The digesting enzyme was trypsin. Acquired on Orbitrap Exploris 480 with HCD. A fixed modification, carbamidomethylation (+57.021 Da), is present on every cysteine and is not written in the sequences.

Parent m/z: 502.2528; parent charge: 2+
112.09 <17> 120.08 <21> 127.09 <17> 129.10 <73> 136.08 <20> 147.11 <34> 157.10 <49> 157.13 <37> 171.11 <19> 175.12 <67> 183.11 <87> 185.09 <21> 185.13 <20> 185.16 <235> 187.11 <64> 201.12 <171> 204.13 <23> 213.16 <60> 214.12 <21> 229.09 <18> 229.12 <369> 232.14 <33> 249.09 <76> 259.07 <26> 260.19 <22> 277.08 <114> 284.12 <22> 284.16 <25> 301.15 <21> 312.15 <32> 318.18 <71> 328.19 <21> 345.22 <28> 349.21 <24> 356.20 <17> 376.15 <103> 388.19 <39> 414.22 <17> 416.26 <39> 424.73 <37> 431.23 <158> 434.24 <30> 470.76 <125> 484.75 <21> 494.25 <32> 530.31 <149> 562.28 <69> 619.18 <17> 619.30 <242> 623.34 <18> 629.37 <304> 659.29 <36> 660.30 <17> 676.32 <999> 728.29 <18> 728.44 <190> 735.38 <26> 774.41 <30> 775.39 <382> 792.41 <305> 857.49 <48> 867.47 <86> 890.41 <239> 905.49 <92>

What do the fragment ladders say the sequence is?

Precursor m/z 502.2528, charge 2+, neutral mass 1002.491 Da.

y ions, from the C-terminus, starting at water plus a proton (19.018):
y1 175.12: +156.10 = R
y? 431.23: +256.11 = a gap consistent with Q + Q
y? 562.28: +131.05 = M
y? 619.30: +57.02 = G
y? 676.32: +57.02 = G
y? 775.39: +99.07 = V
y? 890.41: +115.02 = D
Final y -> MH+: 113.09 = L/I

The b ladder begins at 1.007 (a proton) and is read from the N-terminus:
b2 229.12: +228.11 = maybe D + L/I, or E + V, or M + P; order not shown
b3 328.19: +99.07 = V

Putting the steps together: LDVGGM[gap 256.11]R. This is not a full sequence. L = Leu or Ile.

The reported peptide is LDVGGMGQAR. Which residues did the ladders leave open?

- GQA: calculated 256.117, observed 256.11
The peptide's calculated mass is 1002.492 Da.

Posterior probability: 99%
Ions assigned: imm R-17 = 112.09, int(VG-28) = 129.10, int(VG) = 157.10, y1 = 175.12, a2 = 201.12, int(VGG) = 214.12, b2 = 229.12, b3 = 328.19, y8^2+ = 388.19, y4 = 431.23, y5 = 562.28, y6 = 619.30, y7-17 = 659.29, y7 = 676.32, y8 = 775.39, y9 = 890.41
Looks chimeric with: M[+15.9949]EVVNALGR [z=2] - y2 = 232.14, b2 = 277.08, y3 = 345.22, b3 = 376.15, y4 = 416.26, y5 = 530.31, y6 = 629.37, b6 = 660.30, y7 = 728.44, y8 = 857.49